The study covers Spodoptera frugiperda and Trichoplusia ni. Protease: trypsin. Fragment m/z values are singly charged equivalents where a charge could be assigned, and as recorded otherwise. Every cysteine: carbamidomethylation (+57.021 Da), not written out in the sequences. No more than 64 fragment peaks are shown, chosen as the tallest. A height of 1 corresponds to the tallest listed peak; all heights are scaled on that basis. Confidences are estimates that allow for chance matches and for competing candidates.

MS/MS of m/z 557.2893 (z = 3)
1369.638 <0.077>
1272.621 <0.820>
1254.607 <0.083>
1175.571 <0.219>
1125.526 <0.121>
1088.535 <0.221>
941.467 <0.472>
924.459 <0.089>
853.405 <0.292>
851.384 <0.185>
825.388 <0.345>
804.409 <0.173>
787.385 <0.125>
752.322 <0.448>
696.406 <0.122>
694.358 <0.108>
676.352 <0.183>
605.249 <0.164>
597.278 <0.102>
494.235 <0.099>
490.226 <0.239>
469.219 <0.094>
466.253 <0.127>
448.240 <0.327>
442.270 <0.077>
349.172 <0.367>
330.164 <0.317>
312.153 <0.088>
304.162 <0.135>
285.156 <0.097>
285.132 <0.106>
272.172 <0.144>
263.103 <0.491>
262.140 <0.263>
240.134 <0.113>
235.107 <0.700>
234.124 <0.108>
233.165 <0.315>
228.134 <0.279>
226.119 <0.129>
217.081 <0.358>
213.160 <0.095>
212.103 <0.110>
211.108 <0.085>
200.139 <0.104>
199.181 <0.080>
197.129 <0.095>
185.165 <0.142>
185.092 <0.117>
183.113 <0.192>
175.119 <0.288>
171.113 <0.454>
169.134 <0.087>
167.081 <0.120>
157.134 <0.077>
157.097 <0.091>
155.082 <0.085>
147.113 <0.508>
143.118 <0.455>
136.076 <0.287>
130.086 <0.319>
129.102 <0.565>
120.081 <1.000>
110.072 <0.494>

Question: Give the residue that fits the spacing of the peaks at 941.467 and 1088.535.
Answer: Taking the difference yields 147.068, in agreement with phenylalanine (F), residue mass 147.068.

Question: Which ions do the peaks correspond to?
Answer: 147.113 is y1, 262.140 is y2, 349.172 is y3, 448.240 is y4, 676.352 is y6, 804.409 is y7, 941.467 is y8, 1088.535 is y9, 1175.571 is y10, 1272.621 is y11, 171.113 is b2, 129.102 is y1-H2O, 130.086 is y1-NH3, 330.164 is y6-NH3(2+), 787.385 is y7-NH3, 1254.607 is y11-H2O, 1369.638 is y12-NH3, 143.118 is a2, 157.097 is PS-CO internal, 167.081 is PS-H2O internal, 185.092 is PS internal, 200.139 is LN-CO internal, 212.103 is NP internal, 228.134 is LN internal, 235.107 is SF internal, 285.156 is GLN internal, 469.219 is PSFH internal, 494.235 is HQLD internal, 597.278 is PSFHQ internal, 110.072 is immonium H, 120.081 is immonium F

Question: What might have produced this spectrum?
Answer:
1. LGLNPSFHQLDVSDK	very strong

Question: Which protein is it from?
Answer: Carbonyl reductase [NADPH] 3 (LOC118280614, A0A9R0F018, Spodoptera frugiperda), residues 52 to 66.

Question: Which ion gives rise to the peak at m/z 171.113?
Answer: At m/z 171.113: b2, corresponding to the first 2 residues (LG), charge 1+.

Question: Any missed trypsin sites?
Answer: None.